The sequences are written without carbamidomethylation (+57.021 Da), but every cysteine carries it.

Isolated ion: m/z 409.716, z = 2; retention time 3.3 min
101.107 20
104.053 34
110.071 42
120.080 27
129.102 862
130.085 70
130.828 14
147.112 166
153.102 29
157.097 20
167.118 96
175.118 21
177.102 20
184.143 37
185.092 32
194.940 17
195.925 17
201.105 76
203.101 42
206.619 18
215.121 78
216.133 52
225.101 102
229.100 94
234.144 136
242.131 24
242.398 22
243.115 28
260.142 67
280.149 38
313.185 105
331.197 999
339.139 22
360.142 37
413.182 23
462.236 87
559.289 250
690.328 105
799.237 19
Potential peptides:
  KMPMPSK | 99%
Monoisotopic mass: 817.4190 Da
Cleavages seen: 6 of 6
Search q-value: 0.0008
Precursor neutral mass: 817.417 Da
Fragment matches: 147.11 y1, 234.14 y2, 331.20 y3, 462.24 y4, 559.29 y5, 280.15 y5^2+, 690.33 y6, 260.14 b2, 129.10 y1-H2O, 130.09 y1-NH3, 216.13 y2-H2O, 313.19 y3-H2O, 242.13 b2-H2O, 243.12 b2-NH3, 101.11 a1, 157.10 int(PS-CO), 185.09 int(PS), 201.11 int(MP-CO), 229.10 int(MP), 360.14 int(MPM), 413.18 int(PMPS), 104.05 imm. M

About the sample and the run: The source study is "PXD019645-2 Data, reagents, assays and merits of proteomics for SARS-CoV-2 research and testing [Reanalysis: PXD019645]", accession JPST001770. The digesting enzyme was trypsin. Note that the instrument was Orbitrap Fusion Lumos.